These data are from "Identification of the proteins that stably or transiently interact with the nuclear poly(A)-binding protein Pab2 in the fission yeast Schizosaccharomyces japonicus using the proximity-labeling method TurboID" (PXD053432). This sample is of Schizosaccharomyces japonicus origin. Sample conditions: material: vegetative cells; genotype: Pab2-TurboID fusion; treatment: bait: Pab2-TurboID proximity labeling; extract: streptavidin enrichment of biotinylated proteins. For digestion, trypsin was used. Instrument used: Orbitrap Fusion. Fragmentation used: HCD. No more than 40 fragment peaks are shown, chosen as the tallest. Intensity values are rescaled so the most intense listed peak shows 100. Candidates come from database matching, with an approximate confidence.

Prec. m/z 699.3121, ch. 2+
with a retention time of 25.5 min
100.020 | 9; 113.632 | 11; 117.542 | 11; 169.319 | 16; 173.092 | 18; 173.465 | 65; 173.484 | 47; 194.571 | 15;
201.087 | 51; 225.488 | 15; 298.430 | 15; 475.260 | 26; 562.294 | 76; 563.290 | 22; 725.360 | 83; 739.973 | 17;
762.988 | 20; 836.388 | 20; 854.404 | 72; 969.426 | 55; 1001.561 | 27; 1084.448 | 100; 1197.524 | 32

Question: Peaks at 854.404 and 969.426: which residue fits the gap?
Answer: The separation is 115.022, consistent with aspartate (D) at residue mass 115.027.

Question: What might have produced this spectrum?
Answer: AELDDEYSSNVR
Confidence in the match: 99%
Alternatives: none

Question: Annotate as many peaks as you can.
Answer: 1084.448 -> y9, 725.360 -> y6, 562.294 -> y5, 854.404 -> y7, 969.426 -> y8, 201.087 -> b2, 1197.524 -> y10, 475.260 -> y4, 836.388 -> y7-H2O, 173.092 -> a2

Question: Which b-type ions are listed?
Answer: b2.

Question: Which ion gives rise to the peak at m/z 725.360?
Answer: Ion y6 is the peak at m/z 725.360: the last 6 residues (YSSNVR), charge 1+.